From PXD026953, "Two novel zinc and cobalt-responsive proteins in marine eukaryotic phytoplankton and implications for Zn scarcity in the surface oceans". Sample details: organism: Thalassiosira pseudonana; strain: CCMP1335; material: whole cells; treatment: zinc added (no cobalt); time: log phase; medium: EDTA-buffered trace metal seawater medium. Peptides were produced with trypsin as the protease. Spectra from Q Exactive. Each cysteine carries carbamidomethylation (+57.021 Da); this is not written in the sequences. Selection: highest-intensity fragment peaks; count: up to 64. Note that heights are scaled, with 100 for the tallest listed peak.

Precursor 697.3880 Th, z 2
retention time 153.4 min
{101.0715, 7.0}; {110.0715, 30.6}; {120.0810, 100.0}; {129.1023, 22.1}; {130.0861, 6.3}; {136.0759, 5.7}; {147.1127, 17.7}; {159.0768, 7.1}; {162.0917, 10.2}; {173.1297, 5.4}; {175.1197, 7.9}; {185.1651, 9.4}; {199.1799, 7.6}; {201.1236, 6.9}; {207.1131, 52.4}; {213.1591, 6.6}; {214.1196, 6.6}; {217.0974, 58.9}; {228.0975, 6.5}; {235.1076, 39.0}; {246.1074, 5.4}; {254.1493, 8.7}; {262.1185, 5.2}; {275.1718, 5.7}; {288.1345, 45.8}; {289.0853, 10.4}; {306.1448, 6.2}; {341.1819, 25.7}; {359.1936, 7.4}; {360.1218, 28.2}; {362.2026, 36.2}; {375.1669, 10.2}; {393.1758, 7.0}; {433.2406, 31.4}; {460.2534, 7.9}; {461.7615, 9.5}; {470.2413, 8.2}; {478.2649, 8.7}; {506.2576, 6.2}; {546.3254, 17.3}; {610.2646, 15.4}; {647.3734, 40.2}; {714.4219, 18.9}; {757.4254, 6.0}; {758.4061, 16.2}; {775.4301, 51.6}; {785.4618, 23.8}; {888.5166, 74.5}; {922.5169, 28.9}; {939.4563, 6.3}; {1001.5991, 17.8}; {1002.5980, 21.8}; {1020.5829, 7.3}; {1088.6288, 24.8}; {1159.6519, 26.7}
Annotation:
y1	147.11
y2	275.17
y3	362.20
y4	433.24
y5	546.33
y6	647.37
y7	775.43
y8	888.52
y9	1001.60
y10	1088.63
b2	235.11
b3	306.14
b4	393.18
b5	506.26
y1-H2O	129.10
y1-NH3	130.09
y7-H2O	757.43
y7-NH3	758.41
b2-H2O	217.10
b3-H2O	288.13
b4-H2O	375.17
a2	207.11
a5	478.26
int(SA)	159.08
int(SL-CO)	173.13
int(SL)	201.12
int(SAS-H2O)	228.10
int(SAS)	246.11
int(SASL)	359.19
Imm-Q	101.07
Imm-F	120.08
y9 iso1	1002.60
ID: FSASLIQTLASQK
Conf.: almost certain
Monoisotopic mass: 1392.7613 Da | Bonds covered: 11 of 12 | Order not shown by the fragments: F1-S2